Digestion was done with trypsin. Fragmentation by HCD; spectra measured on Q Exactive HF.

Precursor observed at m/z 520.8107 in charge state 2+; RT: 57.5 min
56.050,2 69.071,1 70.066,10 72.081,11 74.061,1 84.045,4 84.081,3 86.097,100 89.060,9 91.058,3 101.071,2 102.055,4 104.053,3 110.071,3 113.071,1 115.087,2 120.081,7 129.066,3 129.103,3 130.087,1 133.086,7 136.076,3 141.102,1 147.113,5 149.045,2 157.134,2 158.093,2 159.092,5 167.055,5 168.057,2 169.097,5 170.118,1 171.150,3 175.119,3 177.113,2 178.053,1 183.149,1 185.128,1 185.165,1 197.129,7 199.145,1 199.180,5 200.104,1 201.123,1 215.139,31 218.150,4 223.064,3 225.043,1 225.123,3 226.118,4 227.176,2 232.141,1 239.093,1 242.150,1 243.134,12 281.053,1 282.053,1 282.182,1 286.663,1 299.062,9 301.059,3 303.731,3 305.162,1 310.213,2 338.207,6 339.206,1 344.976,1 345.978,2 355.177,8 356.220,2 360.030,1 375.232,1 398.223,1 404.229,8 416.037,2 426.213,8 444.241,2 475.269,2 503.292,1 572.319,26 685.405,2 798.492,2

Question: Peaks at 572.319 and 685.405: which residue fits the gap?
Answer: The residue matching the gap of 113.086 is leucine or isoleucine (L/I), residue mass 113.084.

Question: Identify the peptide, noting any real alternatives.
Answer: EILLPAWAK (very strong)

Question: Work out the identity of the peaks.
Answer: 70.07 (immonium P), 84.05 (immonium E-H2O), 84.08 (immonium K-NH3), 86.10 (immonium L/I), 102.06 (a1), 129.10 (y1-H2O), 130.09 (y1-NH3), 141.10 (internal-PA-CO), 147.11 (y1), 159.09 (immonium W), 169.10 (internal-PA), 199.18 (internal-IL-CO), 201.12 (y2-NH3), 215.14 (a2), 218.15 (y2), 225.12 (b2-H2O), 227.18 (internal-IL), 243.13 (b2), 282.18 (internal-LPA), 286.66 (y5(2+)), 338.21 (b3-H2O), 355.18 (internal-PAW), 356.22 (b3), 404.23 (y3), 426.21 (internal-PAWA), 475.27 (y4), 572.32 (y5), 685.41 (y6), 798.49 (y7)

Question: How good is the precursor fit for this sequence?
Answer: From the calculated m/z, 520.8106, an error of +0.2 ppm follows.